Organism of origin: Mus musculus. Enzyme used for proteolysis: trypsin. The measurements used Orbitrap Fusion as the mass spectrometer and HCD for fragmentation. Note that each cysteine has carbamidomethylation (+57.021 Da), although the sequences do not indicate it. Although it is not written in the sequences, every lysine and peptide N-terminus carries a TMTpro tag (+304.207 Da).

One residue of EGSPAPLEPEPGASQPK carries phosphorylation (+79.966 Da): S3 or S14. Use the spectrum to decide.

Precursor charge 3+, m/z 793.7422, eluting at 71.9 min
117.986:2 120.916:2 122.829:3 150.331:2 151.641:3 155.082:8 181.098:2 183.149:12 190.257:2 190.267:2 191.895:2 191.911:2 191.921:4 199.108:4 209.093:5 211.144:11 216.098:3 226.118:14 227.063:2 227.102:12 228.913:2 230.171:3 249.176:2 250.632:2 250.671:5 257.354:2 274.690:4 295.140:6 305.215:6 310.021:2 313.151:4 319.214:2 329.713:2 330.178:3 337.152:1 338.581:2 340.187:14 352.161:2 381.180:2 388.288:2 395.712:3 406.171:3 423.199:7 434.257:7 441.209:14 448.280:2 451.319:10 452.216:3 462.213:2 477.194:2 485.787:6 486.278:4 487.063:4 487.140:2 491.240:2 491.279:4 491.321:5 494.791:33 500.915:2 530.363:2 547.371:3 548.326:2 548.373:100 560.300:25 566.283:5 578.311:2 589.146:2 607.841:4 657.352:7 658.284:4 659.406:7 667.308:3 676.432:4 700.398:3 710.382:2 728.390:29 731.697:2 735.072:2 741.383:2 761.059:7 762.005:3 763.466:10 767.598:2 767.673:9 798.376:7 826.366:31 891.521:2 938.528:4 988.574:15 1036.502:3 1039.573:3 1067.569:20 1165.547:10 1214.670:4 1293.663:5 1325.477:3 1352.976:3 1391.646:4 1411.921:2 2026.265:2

Supporting ion data: y7++ at 494.791, b5 at 826.366 and y7 at 988.574. Fit: S3, not S14. The peptide is EGS(+79.97)PAPLEPEPGASQPK, with the modification on S3.

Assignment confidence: near certain
Assignments: 155.082 [int. PG], 183.149 [int. PL-CO], 199.108 [int. EP-CO], 209.093 [int. EP-H2O], 211.144 [int. PL], 216.098 [int. SQ], 226.118 [int. QP], 227.102 [int. EP], 274.690 [y2++], 295.140 [int. SQP-H2O], 305.215 [whole tag], 313.151 [int. SQP], 340.187 [int. PLE], 381.180 [int. PEPG], 434.257 [b1], 441.209 [int. PGASQ], 451.319 [y1], 452.216 [int. PEPGA], 485.787 [y7-H2O++], 486.278 [y7-NH3++], 491.279 [b2], 494.791 [y7++], 530.363 [y2-H2O], 548.373 [y2], 560.300 [b3-H3PO4], 566.283 [int. PLEPE], 607.841 [y9++], 657.352 [b4-H3PO4], 659.406 [y3-NH3], 676.432 [y3], 728.390 [b5-H3PO4], 763.466 [y4], 798.376 [a5], 826.366 [b5], 891.521 [y6], 938.528 [b7-H3PO4], 988.574 [y7], 1036.502 [b7], 1067.569 [b8-H3PO4], 1165.547 [b8], 1214.670 [y9], 1293.663 [b10-H3PO4], 1391.646 [b10]